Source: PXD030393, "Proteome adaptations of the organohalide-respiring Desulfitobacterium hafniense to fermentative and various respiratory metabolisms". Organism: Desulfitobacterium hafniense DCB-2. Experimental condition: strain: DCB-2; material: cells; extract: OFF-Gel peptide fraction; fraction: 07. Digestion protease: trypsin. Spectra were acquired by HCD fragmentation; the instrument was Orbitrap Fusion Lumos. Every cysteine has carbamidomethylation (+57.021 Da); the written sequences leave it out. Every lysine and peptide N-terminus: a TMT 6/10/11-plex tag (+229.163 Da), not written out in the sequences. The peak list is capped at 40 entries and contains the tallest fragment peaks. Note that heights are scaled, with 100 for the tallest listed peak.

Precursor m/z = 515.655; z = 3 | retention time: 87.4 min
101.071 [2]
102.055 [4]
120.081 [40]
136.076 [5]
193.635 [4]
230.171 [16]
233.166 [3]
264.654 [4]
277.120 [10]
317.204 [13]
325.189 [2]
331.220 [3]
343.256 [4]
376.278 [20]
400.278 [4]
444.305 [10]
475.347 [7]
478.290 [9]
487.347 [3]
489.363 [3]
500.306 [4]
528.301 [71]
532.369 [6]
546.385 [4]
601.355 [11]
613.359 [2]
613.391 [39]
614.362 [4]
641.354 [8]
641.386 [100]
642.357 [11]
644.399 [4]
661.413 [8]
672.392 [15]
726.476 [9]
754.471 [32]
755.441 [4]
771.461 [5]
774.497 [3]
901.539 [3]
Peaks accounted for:
376.278	y1 +K
475.347	y2 +V
546.385	y3 +A
661.413	y4 +D
774.497	y5 +I
400.278	b2 +AV
601.355	b4 +SN
672.392	b5 +A
771.461	b6 +V
614.362	y10-NH3++
644.399	a5
230.171	intact tag
Match: AVSNAVIDAVK (prob. 99%)
Modifications: only the fixed ones
Theoretical neutral mass: 1543.9339 Da
Backbone bonds with an ion: 8 of 10
Protein match: Putative cell wall binding repeat 2-containing protein (Dhaf_4483, B8FWI6)
Position in protein: 292-302
Termini: one end was not made by the enzyme
Residues whose order the peaks leave open: A1-V2, S3-N4